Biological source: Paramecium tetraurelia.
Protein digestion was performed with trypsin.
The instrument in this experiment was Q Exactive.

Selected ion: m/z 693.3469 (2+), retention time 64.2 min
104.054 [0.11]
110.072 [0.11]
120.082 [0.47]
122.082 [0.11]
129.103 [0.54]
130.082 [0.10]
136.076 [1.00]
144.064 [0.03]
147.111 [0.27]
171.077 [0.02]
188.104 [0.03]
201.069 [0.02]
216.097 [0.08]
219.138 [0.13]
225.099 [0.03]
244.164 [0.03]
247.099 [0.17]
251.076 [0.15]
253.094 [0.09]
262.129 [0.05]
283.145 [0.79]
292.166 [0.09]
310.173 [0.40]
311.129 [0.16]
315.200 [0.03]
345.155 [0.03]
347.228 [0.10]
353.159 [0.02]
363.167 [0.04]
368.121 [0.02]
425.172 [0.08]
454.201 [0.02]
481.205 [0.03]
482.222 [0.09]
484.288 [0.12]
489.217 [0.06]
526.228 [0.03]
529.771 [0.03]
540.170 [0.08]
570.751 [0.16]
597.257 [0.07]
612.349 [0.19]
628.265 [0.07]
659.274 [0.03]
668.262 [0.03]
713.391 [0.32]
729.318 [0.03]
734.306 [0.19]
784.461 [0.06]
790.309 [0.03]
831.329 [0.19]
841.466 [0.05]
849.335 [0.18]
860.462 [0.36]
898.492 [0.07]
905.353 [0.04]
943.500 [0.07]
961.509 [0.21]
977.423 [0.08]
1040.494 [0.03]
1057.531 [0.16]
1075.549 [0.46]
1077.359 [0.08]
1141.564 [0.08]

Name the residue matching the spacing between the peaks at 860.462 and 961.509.
Measured gap 101.047 versus residue mass 101.048: a match to threonine (T).

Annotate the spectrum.
147.11 (y1+ +K), 347.23 (y3+ +SL), 484.29 (y4+ +H), 612.35 (y6+ +GA), 713.39 (y7+ +T), 860.46 (y8+ +F), 961.51 (y9+ +T), 1075.55 (y10+ +N), 526.23 (b4+), 129.10 (y1-H2O+), 943.50 (y9-H2O+), 1057.53 (y10-H2O+), 529.77 (y10-NH3++), 283.15 (a2+), 188.10 (internal-NT-CO), 216.10 (internal-NT), 225.10 (internal-HS), 345.16 (internal-FNT-H2O), 353.16 (internal-GAHS), 363.17 (internal-FNT), 110.07 (H immonium), 120.08 (F immonium), 136.08 (Y immonium)

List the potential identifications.
* YFNTFTGAHSLK 0.99

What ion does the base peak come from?
m/z 136.076 corresponds to Y immonium, i.e. the immonium ion of tyrosine.